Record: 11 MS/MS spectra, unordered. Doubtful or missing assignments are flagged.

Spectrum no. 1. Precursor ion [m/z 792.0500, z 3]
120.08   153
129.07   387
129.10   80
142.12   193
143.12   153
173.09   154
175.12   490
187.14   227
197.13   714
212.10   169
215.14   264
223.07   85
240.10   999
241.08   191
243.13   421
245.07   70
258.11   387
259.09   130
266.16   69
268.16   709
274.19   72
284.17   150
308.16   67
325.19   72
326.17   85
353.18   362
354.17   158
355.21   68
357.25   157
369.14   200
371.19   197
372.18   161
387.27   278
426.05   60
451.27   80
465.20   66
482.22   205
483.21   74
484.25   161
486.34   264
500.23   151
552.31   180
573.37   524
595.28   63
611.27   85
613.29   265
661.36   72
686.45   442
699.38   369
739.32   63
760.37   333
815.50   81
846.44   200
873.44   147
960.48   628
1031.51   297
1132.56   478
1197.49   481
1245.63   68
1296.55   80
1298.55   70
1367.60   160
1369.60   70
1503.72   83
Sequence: EQLEQELEELTASLFEEAHK isolated at M+1, 90%
Intensity explained: 56%
Fragment assignments:
imm. F	120.08
y1-H2O	129.10
int(TA)	173.09
int(LT-CO)	187.14
int(LT-H2O)	197.13
int(LT)	215.14
b2-H2O	240.10
b2-NH3	241.08
int(LE)	243.13
b2	258.11
int(EE)	259.09
y2-H2O	266.16
y2	284.17
b3-H2O	353.18
b3-NH3	354.17
y3	355.21
b3	371.19
y6-NH3++	372.18
b4-H2O	482.22
b4-NH3	483.21
y4	484.25
b4	500.23
y5-H2O	595.28
b5-NH3	611.27
y5	613.29
b6-H2O	739.32
y6	760.37
y7	873.44
y8	960.48
y9	1031.51
y10	1132.56
y11	1245.63
y13	1503.72

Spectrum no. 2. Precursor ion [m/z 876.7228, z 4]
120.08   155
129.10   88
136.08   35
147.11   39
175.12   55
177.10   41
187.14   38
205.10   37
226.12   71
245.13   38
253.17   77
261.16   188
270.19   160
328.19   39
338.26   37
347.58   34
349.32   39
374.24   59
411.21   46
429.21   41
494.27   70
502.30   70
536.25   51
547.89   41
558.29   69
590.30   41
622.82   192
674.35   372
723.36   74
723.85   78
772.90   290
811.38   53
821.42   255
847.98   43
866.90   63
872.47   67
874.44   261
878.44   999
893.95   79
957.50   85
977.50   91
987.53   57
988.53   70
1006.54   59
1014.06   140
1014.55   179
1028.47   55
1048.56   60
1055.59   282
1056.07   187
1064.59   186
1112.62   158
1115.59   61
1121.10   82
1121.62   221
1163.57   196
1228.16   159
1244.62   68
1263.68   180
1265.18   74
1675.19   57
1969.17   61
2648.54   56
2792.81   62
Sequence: LRPQTYDLQESNVQLKLTIVDAVGFGDQINK isolated at M+1, 90%
Intensity explained: 81%
Fragment assignments:
imm. F	120.08
y1-H2O	129.10
imm. Y	136.08
y1	147.11
b3-H2O++	175.12
int(GF-CO)	177.10
int(GF)	205.10
int(PQ)	226.12
b2-NH3	253.17
y2	261.16
b2	270.19
int(IVD)	328.19
y3	374.24
y7++	411.21
b7-NH3++	429.21
b8++	494.27
y4	502.30
b9++	558.29
b10++	622.82
y6	674.35
b12++	723.36
b13++	772.90
y7	821.42
b7	874.44
y8	878.44
b16++	957.50
y9	977.50
b8	987.53
b17++	1014.06
y10	1048.56
b18-H2O++	1055.59
b18-NH3++	1056.07
b18++	1064.59
b19-NH3++	1112.62
b9	1115.59
b19++	1121.10
y21-NH3++	1121.62
y11	1163.57
b21++	1228.16
b10	1244.62
b22++	1263.68

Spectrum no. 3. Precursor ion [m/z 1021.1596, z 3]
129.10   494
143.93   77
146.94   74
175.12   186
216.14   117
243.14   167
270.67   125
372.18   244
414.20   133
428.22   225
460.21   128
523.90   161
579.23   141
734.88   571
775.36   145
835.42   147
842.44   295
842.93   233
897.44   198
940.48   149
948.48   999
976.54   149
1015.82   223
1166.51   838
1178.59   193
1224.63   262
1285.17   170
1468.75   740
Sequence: LEEMGFKDTDPDSKPFSLQETYEAKR, 90%
Error: +6.0 ppm | Intensity explained: 67%
Fragment assignments:
y1	175.12
int(SK)	216.14
b2	243.14
b3	372.18
int(PDSK)	428.22
int(KDTD)	460.21
y12++	734.88
b7	835.42
y14++	842.44
y23+++	897.44
y16++	948.48
b10	1166.51
y10	1224.63
y12	1468.75

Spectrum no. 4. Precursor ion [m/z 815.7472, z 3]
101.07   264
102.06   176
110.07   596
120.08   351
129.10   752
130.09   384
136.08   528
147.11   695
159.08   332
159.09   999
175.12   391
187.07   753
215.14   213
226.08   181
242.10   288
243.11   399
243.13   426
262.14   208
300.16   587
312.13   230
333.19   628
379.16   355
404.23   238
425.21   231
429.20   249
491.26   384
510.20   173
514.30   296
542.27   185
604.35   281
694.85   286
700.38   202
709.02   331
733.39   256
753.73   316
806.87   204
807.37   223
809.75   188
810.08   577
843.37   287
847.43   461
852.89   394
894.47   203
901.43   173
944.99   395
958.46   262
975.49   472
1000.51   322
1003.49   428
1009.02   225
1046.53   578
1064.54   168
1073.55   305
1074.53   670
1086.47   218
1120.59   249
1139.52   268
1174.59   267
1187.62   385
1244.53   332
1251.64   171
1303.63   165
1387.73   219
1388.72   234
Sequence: GELEQTKDKLEQAQNELSAWK, 99%
Error: +0.6 ppm | Intensity explained: 57%
Fragment assignments:
imm. Q	101.07
imm. E	102.06
y1-H2O	129.10
y1-NH3	130.09
y1	147.11
a2	159.08
imm. W	159.09
b2	187.07
int(EL-CO)	215.14
int(EL)	243.13
b3	300.16
y2	333.19
y3	404.23
b4	429.20
y4	491.26
y5	604.35
y6	733.39
y19+++	753.73
precursor-H2O+++	809.75
precursor-NH3+++	810.08
y7	847.43
y15++	894.47
b8	901.43
y16++	944.99
y8-NH3	958.46
y8	975.49
y17-NH3++	1000.51
y17++	1009.02
y9	1046.53
y18-H2O++	1064.54
y18++	1073.55
y10	1174.59
y11	1303.63
Likely interfering peptide: NQSLLASSEWPELR, 2+, precursor 815.42. Ions: y1 175.12, b2 243.11, y4 514.30, y5 700.38, y8 1003.49, y9 1074.53, y12 1387.73

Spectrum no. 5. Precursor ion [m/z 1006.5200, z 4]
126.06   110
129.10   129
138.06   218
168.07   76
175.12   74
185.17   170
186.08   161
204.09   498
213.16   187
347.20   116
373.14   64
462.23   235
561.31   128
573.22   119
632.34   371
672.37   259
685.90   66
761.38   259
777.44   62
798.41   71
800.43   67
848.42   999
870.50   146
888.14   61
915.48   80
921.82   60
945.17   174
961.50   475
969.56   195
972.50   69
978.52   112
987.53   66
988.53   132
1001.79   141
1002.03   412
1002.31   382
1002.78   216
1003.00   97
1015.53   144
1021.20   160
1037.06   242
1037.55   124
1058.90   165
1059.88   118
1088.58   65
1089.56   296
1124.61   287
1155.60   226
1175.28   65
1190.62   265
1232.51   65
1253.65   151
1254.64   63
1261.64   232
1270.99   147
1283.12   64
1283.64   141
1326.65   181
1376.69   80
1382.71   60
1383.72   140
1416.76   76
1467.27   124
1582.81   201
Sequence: VLADTKELVSSKVSGAQEMVSSAKDTVATQLSEAVDATR isolated at M+1, 85%
Intensity explained: 55%
Fragment assignments:
y1	175.12
a2	185.17
b2	213.16
y3	347.20
y4	462.23
y5	561.31
y6	632.34
b13++	685.90
y7	761.38
y8	848.42
b8	870.50
b26+++	888.14
y9	961.50
b9	969.56
b29+++	978.52
b19++	987.53
precursor-H2O++++	1001.79
precursor-NH3++++	1002.03
b30+++	1021.20
b20++	1037.06
b31+++	1058.90
y10	1089.56
y11	1190.62
y24++	1254.64
y12	1261.64
y25++	1283.12
y26++	1326.65
b28++	1416.76
b29++	1467.27

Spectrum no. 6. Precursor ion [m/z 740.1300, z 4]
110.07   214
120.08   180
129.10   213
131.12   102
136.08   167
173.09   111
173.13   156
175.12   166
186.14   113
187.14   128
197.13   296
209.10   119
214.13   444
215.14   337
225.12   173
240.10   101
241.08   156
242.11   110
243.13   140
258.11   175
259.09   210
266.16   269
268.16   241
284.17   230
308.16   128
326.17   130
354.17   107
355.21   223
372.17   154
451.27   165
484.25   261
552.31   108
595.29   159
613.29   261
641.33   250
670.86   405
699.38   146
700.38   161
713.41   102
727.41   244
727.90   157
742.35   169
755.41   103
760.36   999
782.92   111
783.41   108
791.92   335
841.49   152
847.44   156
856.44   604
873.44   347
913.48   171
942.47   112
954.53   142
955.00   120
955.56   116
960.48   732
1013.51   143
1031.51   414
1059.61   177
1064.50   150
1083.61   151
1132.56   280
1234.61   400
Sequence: LSKVREQLEQELEELTASLFEEAHK isolated at M+1, 90%
Intensity explained: 71%
Fragment assignments:
imm. H	110.07
imm. F	120.08
y1-H2O	129.10
int(TA)	173.09
a2	173.13
int(LT-CO)	187.14
int(LT-H2O)	197.13
int(AH)	209.10
int(LT)	215.14
int(LE-H2O)	225.12
int(EQ-H2O)	240.10
int(EE-H2O)	241.08
int(LE)	243.13
int(EQ)	258.11
int(EE)	259.09
y2-H2O	266.16
y2	284.17
y3	355.21
y6-NH3++	372.17
y4	484.25
y5-H2O	595.29
y5	613.29
b11++	670.86
b12++	727.41
y6-H2O	742.35
y6	760.36
b13-H2O++	782.92
b13-NH3++	783.41
b13++	791.92
b7	841.49
b14-H2O++	847.44
b14++	856.44
y7	873.44
y8-H2O	942.47
b16-NH3++	955.00
y8	960.48
y9-H2O	1013.51
y9	1031.51
b9	1083.61
y10	1132.56

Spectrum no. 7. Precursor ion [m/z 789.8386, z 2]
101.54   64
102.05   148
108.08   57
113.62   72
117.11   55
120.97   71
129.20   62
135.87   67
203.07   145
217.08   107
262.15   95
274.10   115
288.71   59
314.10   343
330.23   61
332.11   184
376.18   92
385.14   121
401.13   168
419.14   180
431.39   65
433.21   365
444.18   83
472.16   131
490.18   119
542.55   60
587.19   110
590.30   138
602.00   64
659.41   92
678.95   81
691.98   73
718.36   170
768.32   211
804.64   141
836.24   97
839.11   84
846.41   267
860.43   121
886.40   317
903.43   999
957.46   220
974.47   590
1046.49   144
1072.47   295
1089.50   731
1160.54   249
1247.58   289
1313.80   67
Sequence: DSESADAGGAQR(cit)GNSR, 99%
Error: -2.5 ppm | Intensity explained: 75%
Fragment assignments:
imm. E	102.05
b2	203.07
int(SE)	217.08
y2	262.15
int(SAD)	274.10
b3-H2O	314.10
b3	332.11
b4-H2O	401.13
b4	419.14
y4	433.21
b5-H2O	472.16
b5	490.18
b6-H2O	587.19
y5	590.30
y6	718.36
y8	846.41
y9-NH3	886.40
y9	903.43
y10-NH3	957.46
y10	974.47
y11-NH3	1072.47
y11	1089.50
y12	1160.54
y13	1247.58

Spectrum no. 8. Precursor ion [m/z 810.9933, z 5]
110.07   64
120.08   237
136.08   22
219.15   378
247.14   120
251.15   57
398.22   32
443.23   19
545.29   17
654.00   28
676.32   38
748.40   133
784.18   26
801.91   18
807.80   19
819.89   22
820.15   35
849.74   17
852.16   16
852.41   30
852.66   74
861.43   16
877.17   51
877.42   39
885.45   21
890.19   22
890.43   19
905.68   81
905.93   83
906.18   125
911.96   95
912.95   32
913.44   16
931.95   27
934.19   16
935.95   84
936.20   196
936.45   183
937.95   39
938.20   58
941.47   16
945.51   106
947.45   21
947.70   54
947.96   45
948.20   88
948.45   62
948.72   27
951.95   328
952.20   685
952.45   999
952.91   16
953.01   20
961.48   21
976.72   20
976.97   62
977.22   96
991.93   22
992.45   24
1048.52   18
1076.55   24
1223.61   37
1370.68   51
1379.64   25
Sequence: FVGQDVEGERM(ox)EIVELEDHPFFVGVQYHPEFLSR, 60%
Fragment assignments:
imm. H	110.07
imm. F	120.08
imm. Y	136.08
a2	219.15
b2	247.14
y7++	443.23
y16+++	654.00
y6	748.40
y7	885.45
y15++	911.96
y8	1048.52
y20++	1223.61
b24-H2O++	1379.64

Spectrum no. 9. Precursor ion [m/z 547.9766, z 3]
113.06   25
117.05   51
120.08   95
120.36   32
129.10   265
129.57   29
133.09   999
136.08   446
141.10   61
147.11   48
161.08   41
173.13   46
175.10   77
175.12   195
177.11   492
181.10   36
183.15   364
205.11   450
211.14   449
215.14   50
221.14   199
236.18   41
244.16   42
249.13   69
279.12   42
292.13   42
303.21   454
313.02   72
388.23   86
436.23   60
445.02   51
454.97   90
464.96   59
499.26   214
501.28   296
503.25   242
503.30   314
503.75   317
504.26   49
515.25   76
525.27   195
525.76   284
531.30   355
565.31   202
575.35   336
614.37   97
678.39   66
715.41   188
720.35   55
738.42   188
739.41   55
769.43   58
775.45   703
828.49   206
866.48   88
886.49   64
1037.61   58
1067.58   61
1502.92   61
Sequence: KYAVLYQPLFDKR isolated at M+1, 90%
Intensity explained: 30%
Fragment assignments:
imm. F	120.08
imm. Y	136.08
y1	175.12
y2	303.21
y6++	388.23
y8-NH3++	525.27
y4	565.31
b5	575.35
y5	678.39
b6	738.42
y6	775.45
b7	866.48
y7-NH3	886.49

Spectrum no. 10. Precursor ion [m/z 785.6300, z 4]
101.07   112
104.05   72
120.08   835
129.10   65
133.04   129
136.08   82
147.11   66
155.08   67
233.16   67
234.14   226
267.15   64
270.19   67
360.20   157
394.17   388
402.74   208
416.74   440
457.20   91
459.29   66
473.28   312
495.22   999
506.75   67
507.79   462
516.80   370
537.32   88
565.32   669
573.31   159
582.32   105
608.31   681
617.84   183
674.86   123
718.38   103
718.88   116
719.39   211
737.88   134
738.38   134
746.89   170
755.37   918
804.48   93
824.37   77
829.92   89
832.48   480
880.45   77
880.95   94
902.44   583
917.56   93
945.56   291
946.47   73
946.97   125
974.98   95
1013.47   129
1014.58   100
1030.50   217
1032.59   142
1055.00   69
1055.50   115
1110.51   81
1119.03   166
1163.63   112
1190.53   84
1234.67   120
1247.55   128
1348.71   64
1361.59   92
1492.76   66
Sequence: LRHSAPGLLSMANSGPSTNGC(cam)QFFITC(cam)SK isolated at M+1, 90%
Intensity explained: 96%
Fragment assignments:
imm. Q	101.07
imm. M	104.05
imm. F	120.08
y1-H2O	129.10
imm. C(cam)	133.04
y1	147.11
int(PG)	155.08
y2	234.14
b2	270.19
b7++	360.20
y3	394.17
b8++	416.74
int(PSTNG)	457.20
b9++	473.28
y4	495.22
y8-H2O++	506.75
b10-H2O++	507.79
b10++	516.80
a5	537.32
b5	565.32
b11-H2O++	573.31
b11++	582.32
y5	608.31
b12++	617.84
b13++	674.86
b14++	718.38
b14++ M+1	718.88
b7	719.39
b15-H2O++	737.88
b15-H2O++ M+1	738.38
b15++	746.89
y6	755.37
a8	804.48
b17-H2O++	829.92
b8	832.48
b18-H2O++	880.45
b18-H2O++ M+1	880.95
y7	902.44
a9	917.56
b9	945.56
b19++	946.47
b19++ M+1	946.97
b20++	974.98
y8-NH3	1013.47
b10-H2O	1014.58
y8	1030.50
b10	1032.59
b21++	1055.00
b21++ M+1	1055.50
b22-NH3++	1110.51
b22++	1119.03
b11	1163.63
y9	1190.53
b12	1234.67
y10	1247.55
b13	1348.71
y11	1361.59
b15	1492.76

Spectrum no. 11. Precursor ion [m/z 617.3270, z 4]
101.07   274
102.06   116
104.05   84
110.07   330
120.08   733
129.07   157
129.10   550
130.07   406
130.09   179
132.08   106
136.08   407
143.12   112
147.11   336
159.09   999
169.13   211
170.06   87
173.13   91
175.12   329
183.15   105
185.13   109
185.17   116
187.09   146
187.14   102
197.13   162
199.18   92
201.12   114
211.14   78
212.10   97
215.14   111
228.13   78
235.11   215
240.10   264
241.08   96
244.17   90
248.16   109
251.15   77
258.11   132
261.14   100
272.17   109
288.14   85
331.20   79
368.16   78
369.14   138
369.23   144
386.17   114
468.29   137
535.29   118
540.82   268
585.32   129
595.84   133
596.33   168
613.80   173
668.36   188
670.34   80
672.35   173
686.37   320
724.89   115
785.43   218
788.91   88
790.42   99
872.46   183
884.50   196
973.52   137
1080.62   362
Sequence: KLDVETWQQEQPVVLHTWTK isolated at M+1, 90%
Intensity explained: 48%
Fragment assignments:
imm. Q	101.07
imm. E	102.06
imm. H	110.07
y1-H2O	129.10
y1-NH3	130.09
y1	147.11
imm. W	159.09
y2	248.16
int(QQE-H2O)	368.16
int(QQE)	386.17
y4	535.29
y9++	540.82
b5	585.32
y10-H2O++	595.84
y10-NH3++	596.33
b6-H2O	668.36
y5	672.35
b6	686.37
y12-NH3++	724.89
y6	785.43
y13-NH3++	788.91
b7	872.46
y7	884.50
y9	1080.62

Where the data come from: The sample was taken from Homo sapiens. The digestion used trypsin. The technique used to fragment the peptides was HCD.